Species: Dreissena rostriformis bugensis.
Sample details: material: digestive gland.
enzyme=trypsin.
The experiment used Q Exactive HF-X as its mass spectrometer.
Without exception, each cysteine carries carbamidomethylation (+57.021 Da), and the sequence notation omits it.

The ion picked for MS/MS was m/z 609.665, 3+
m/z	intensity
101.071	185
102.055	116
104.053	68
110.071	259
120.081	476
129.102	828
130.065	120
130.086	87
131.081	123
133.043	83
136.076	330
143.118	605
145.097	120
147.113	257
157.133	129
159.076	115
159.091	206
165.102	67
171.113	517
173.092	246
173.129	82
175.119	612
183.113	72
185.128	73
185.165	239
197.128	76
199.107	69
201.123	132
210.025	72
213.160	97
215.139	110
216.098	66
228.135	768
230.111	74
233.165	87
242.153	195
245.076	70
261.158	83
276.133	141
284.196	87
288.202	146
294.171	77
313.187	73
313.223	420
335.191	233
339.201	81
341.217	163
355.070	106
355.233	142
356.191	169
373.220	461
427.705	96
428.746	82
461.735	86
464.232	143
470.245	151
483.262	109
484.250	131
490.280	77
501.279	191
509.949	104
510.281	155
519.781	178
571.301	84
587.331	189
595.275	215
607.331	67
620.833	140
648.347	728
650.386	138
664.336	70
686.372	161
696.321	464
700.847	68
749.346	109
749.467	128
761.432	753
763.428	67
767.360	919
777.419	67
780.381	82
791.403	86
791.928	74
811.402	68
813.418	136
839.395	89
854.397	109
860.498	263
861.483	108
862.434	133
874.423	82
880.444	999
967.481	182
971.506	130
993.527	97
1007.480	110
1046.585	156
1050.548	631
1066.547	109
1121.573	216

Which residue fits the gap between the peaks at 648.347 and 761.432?
The gap is 113.085, which matches leucine or isoleucine (L/I), residue mass 113.084.

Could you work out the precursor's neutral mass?
From (m/z − 1.00728) × 3 we get 1825.973 Da.

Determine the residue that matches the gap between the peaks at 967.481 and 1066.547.
A difference of 99.066 is observed; it matches valine (V), residue mass 99.068.

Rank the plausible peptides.
1. KFGYKDDIVLFQPTR (0.99)

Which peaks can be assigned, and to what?
- imm Q, 101.071
- imm F, 120.081
- imm Y, 136.076
- y1+, 175.119
- y3-NH3+, 356.191
- y3+, 373.220
- b7++, 427.705
- y4-H2O+, 483.262
- b8++, 484.250
- y4+, 501.279
- b5-NH3+, 607.331
- y5+, 648.347
- y6+, 761.432
- b7+, 854.397
- y7+, 860.498
- b8+, 967.481
- b9+, 1066.547

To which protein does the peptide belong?
Protein disulfide-isomerase (DPMN_114495, A0A9D4QRL5, Dreissena polymorpha), residues 186 to 200.

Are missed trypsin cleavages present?
2 in total, after K1 and K5.